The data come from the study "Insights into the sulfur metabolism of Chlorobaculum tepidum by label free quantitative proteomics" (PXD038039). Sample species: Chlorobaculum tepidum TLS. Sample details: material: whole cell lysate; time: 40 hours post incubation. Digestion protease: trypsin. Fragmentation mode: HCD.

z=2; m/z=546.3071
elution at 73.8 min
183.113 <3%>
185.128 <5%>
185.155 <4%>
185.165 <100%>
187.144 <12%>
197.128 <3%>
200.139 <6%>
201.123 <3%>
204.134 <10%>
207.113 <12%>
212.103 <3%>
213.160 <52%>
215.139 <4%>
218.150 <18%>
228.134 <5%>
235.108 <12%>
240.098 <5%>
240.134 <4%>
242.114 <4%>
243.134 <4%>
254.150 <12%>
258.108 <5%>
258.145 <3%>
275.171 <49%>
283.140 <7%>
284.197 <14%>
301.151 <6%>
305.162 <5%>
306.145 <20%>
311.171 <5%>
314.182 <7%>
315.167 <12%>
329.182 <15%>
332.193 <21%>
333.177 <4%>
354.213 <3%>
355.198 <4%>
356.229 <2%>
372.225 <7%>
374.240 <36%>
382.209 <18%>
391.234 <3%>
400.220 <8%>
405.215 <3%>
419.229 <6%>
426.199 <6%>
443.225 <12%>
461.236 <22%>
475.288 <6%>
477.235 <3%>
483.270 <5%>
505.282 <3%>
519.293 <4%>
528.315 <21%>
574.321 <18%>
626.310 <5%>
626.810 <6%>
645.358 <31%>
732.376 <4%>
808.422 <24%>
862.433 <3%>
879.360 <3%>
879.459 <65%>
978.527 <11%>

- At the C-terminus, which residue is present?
  Lysine (K)

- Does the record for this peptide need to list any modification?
  None to report.

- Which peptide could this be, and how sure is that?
  1) IVAYAIEQGK: very strong, 99%

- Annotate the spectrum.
  int. AI (185.13) | a2 (185.17) | y2 (204.13) | int. AY-CO (207.11) | b2 (213.16) | int. IE-CO (215.14) | int. AY (235.11) | int. EQ-H2O (240.10) | int. IE (243.13) | int. EQ (258.11) | b3 (284.20) | int. AYA (306.15) | y3-H2O (314.18) | y3-NH3 (315.17) | y3 (332.19) | int. VAYA (405.22) | int. AYAI (419.23) | y4-H2O (443.23) | y4 (461.24) | int. YAIE (477.24) | y5 (574.32) | y6 (645.36) | y7 (808.42) | y8-NH3 (862.43) | y8 (879.46) | y9 (978.53)

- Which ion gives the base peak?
  Peak m/z 185.165 -> a2: the first 2 residues (IV), charge 1+, minus CO.

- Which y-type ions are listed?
  y2, y3, y4, y5, y6, y7, y8 and y9.